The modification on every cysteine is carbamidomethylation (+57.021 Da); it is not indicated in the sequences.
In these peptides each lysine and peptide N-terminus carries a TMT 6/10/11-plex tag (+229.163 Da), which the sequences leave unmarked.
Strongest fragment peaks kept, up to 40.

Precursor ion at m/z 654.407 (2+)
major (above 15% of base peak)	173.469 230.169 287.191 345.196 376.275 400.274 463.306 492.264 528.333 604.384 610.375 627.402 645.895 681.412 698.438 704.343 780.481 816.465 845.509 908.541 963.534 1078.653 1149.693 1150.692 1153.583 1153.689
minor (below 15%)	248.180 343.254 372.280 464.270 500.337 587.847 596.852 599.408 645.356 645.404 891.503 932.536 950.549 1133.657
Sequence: GLQVAFSK
How sure: almost certain
Other possibilities: nothing close
Formula: C55[13C]8H104N12[15N]2O15
Intensity explained: 50%
Cleavages seen: 7 of 7
Protein match: 2-isopropylmalate synthase (CTHT_0012270, G0S142)
Protein positions: 412-419
Protein's organism: Chaetomium thermophilum
Neutral mass: 1306.799 Da
Stretches of unproven order: none
Peak identities:
whole tag	230.169
b1	287.191
a2	372.280
y1	376.275
b2	400.274
y2	463.306
a3	500.337
b3	528.333
a4	599.408
y3	610.375
b4	627.402
precursor-H2O²⁺	645.404
precursor-NH3²⁺	645.895
y4	681.412
b5	698.438
y5	780.481
b6	845.509
y6-NH3	891.503
y6	908.541
b7	932.536

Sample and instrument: The sample analysed here came from Thermochaetoides thermophila. The study asks how the thermophilic fungus Chaetomium thermophilum adapts to high temperature. Mycelia grown for 3 days at the minimum, optimum and maximum growth temperatures (30, 50 and 55 °C) were compared by TMT-labelled quantitative proteomics and HILIC-enriched N-glycoproteomics. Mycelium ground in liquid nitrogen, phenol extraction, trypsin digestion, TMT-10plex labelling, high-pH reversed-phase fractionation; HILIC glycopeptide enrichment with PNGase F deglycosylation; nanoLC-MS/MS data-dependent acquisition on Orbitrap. Conditions of this sample: strain: CGMCC 3.17990; material: mycelium; medium: CCM medium; time: 3 days growth; temperature: 30, 50 and 55 °C mixed in one TMT set; fraction: 8. The peptides come from proteins digested with trypsin. Instrument: Q Exactive Plus; fragmentation: HCD.